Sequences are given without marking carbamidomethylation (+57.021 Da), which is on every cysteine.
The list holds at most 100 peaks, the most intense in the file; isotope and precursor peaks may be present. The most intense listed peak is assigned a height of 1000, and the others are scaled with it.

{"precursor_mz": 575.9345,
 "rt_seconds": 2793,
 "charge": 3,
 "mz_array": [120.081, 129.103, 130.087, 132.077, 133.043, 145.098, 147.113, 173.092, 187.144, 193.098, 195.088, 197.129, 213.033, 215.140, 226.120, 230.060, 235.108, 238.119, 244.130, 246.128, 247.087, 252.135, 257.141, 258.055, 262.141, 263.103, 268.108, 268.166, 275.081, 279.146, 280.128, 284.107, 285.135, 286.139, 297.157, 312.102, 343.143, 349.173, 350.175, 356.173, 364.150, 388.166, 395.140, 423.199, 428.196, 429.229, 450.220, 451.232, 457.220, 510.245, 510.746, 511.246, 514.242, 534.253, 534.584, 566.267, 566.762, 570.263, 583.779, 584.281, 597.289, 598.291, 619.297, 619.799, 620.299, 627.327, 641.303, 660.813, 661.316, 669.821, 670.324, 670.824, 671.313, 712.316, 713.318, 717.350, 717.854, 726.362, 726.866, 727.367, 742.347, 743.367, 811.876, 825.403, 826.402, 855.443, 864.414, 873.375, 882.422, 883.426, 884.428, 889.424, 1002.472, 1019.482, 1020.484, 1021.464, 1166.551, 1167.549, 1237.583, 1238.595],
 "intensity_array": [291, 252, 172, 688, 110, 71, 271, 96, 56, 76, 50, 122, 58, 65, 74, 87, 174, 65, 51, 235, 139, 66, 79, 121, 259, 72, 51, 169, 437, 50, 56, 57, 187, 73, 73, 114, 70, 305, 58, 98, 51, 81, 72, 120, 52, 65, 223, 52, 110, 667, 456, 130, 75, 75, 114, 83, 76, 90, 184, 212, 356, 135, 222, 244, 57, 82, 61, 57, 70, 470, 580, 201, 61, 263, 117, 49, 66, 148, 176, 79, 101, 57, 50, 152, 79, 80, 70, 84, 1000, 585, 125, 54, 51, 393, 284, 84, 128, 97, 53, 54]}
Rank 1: NCLTAFHGLDFTSDK
ID confidence: high, 99%
Modified residues: only the fixed ones; Formula: C75H112N20O25S; Calculated mass: 1724.7828 Da; Mass error: -0.7 ppm; Matched intensity: 78%; Backbone bonds with an ion: 13 of 14; Species: Gibberella zeae; Observed mass: 1724.782 Da; Residues whose order the peaks leave open: N1-C2
Annotation:
- 147.113: y1
- 262.141: y2
- 349.173: y3
- 450.220: y4
- 597.289: y5
- 712.316: y6
- 825.403: y7
- 882.422: y8
- 1019.482: y9
- 510.245: y9++
- 1166.551: y10
- 583.779: y10++
- 1237.583: y11
- 619.297: y11++
- 669.821: y12++
- 726.362: y13++
- 275.081: b2
- 388.166: b3
- 129.103: y1-H2O
- 130.087: y1-NH3
- 244.130: y2-H2O
- 864.414: y8-H2O
- 660.813: y12-H2O++
- 717.854: y13-NH3++
- 258.055: b2-NH3
- 247.087: a2
- 570.263: prec-NH3+++
- 145.098: int(TA-CO)
- 173.092: int(TA)
- 187.144: int(LT-CO)
- 195.088: int(HG)
- 197.129: int(LT-H2O)
- 215.140: int(LT)
- 235.108: int(DF-CO)
- 257.141: int(FH-CO)
- 263.103: int(DF)
- 285.135: int(FH)
- 286.139: int(GLD)
- 356.173: int(AFH)
- 364.150: int(DFT)
- 423.199: int(HGLD)
- 457.220: int(TAFH)
- 120.081: imm(F)
- 133.043: imm(C(cam))
- 350.175: y3 13C
- 510.746: y9++ 13C
- 511.246: y9++ 13C2
- 584.281: y10++ 13C
- 598.291: y5 13C
- 619.799: y11++ 13C
- 620.299: y11++ 13C2
- 661.316: y12-H2O++ 13C
- 670.324: y12++ 13C
- 670.824: y12++ 13C2
- 713.318: y6 13C
- 726.866: y13++ 13C
- 727.367: y13++ 13C2
- 826.402: y7 13C
- 883.426: y8 13C
- 884.428: y8 13C2
- 1020.484: y9 13C
- 1167.549: y10 13C
- 1238.595: y11 13C

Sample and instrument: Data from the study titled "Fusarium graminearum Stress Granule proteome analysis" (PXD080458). The sample originates from Fusarium graminearum. Sample conditions: extract: stress granule-enriched fraction. The enzyme used for digestion was trypsin. Data acquired on Q Exactive.